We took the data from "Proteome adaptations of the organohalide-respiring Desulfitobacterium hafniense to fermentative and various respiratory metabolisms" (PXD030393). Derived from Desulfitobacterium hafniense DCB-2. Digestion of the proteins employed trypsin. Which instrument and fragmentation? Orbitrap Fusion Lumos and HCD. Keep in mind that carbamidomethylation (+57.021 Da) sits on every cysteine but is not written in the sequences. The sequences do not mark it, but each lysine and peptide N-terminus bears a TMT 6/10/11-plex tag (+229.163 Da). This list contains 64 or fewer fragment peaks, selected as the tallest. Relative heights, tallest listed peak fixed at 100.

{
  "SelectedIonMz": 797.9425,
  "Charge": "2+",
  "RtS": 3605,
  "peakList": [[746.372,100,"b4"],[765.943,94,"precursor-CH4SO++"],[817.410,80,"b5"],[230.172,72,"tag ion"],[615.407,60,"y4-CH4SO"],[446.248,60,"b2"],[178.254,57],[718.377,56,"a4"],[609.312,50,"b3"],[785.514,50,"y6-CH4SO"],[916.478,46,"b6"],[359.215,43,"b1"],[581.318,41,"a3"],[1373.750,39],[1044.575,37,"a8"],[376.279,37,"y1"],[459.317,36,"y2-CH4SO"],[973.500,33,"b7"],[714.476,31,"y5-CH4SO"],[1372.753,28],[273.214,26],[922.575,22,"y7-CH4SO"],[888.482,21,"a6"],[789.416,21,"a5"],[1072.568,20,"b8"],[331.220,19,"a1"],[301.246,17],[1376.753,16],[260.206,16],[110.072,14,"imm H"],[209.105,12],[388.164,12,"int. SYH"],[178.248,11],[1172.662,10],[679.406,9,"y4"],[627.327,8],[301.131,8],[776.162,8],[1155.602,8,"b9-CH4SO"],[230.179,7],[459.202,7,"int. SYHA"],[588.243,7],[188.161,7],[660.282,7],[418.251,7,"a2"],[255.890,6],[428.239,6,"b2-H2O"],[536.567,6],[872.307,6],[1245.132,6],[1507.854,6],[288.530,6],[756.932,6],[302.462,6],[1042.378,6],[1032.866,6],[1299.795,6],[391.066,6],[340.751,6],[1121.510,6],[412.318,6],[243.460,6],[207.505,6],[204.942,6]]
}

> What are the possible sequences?
  ESYHAVGVM[Oxidation]K | 0.99

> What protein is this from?
Methyl-accepting chemotaxis sensory transducer with Cache sensor (Dhaf_1328, B8G266), residues 540 to 549.